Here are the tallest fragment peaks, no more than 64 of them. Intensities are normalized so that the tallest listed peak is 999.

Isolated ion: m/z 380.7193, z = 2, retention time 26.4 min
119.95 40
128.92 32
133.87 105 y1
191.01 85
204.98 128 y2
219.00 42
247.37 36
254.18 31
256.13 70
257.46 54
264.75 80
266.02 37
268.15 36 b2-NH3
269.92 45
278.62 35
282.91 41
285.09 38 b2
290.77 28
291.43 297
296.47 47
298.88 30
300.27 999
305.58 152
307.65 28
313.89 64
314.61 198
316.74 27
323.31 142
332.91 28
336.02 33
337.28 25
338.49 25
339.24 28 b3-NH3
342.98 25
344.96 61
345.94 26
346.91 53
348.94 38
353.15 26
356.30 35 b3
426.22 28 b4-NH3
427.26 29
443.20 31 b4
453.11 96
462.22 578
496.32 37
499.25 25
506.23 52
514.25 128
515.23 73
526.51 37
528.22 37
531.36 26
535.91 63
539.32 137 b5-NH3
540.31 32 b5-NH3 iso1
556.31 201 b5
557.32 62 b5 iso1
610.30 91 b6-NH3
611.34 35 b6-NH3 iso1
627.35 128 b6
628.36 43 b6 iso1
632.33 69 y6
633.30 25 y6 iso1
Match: KRASIAD, 85%; KRISAAD, 15%
Different peptides fit this precursor.
Mods: none
Mass error: +0.2 ppm
Bonds covered: 6 of 6
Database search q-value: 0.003
Protein match: NADP-specific glutamate dehydrogenase (gdh1, P78804)
Position in protein: 278-284
Measured neutral mass: 759.424 Da
Specificity: one end was not made by the enzyme

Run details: The sample was obtained from Schizosaccharomyces pombe OY26. Sample conditions: strain: oy26; material: whole cell lysate; extract: in-gel digest with GluC. The protease here was Glu-C. Instrument: LTQ Orbitrap Elite, CID. Fragment masses are of low resolution, good to about 0.5 m/z.